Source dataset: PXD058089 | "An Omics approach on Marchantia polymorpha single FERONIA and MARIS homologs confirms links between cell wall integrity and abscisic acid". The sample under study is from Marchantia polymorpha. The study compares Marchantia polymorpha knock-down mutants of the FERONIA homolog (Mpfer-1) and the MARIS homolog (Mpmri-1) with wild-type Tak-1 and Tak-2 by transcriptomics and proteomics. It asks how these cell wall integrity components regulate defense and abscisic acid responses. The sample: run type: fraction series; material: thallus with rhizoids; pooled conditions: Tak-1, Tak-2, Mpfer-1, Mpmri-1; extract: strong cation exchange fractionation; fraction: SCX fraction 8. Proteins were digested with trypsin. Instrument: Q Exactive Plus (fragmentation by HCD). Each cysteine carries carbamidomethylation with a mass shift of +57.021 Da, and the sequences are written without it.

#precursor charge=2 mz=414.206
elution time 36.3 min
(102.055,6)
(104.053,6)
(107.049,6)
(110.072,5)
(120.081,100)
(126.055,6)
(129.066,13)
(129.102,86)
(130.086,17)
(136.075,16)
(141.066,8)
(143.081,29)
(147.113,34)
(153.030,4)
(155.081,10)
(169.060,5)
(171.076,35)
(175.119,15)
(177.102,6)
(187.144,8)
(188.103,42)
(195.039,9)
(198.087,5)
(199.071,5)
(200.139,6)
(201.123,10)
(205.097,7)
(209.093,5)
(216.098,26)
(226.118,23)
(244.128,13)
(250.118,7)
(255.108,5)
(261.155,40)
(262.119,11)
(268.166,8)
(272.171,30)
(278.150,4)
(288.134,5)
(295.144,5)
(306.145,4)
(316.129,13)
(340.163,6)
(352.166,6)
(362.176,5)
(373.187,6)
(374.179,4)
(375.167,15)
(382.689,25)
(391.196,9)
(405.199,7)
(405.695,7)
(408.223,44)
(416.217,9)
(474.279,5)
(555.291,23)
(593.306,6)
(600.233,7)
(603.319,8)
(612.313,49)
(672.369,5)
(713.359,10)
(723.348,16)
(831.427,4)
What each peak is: 120.081: immonium F, 129.102: y1-H2O, 130.086: y1-NH3, 147.113: y1, 177.102: internal-GF-CO, 188.103: a2, 198.087: b2-H2O, 199.071: b2-NH3, 205.097: internal-GF, 216.098: b2, 244.128: y2-NH3, 255.108: b3-H2O, 261.155: y2, 262.119: internal-FN, 278.150: y4++, 288.134: internal-TGF-H2O, 295.144: internal-FF, 306.145: internal-TGF, 352.166: internal-GFF, 391.196: y3-NH3, 405.199: parent-H2O++, 405.695: parent-NH3++, 408.223: y3, 555.291: y4, 612.313: y5, 713.359: y6
Ranked matches:
  NTGFFNK (prob. 99%)
Modified residues: none | Elemental formula: C38H54N10O11 | Explained intensity: 58% | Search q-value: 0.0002 | Protein match: CRAL-TRIO domain-containing protein (AXG93_725s1190, A0A176WE05) | Protein positions: 566-572 | Species: Marchantia polymorpha